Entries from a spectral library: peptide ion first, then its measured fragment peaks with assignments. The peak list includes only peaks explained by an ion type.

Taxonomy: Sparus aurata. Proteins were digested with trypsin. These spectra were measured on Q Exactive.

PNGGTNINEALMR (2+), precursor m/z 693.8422
x = 102.055; y = 12; ion = imm(E)
x = 104.053; y = 10; ion = imm(M)
x = 158.092; y = 8; ion = y1-NH3
x = 159.076; y = 10; ion = int(GT)
x = 172.070; y = 13; ion = int(NG)
x = 175.118; y = 53; ion = y1
x = 184.107; y = 25; ion = a2
x = 195.076; y = 9; ion = b2-NH3
x = 212.102; y = 65; ion = b2
x = 269.123; y = 20; ion = b3
x = 306.158; y = 17; ion = y2
x = 309.118; y = 15; ion = b4-NH3
x = 326.144; y = 9; ion = b4
x = 419.242; y = 14; ion = y3
x = 490.278; y = 30; ion = y4
x = 524.207; y = 16; ion = b6-NH3
x = 619.321; y = 19; ion = y5
x = 637.291; y = 9; ion = b7-NH3
x = 684.833; y = 15; ion = prec-H2O++
x = 685.330; y = 20; ion = prec-NH3++
x = 733.362; y = 100; ion = y6
x = 846.445; y = 38; ion = y7
x = 960.488; y = 43; ion = y8
x = 1061.536; y = 22; ion = y9
x = 1118.556; y = 22; ion = y10
x = 1175.577; y = 86; ion = y11
x = 1289.622; y = 53; ion = y12
Chance of being right: 99%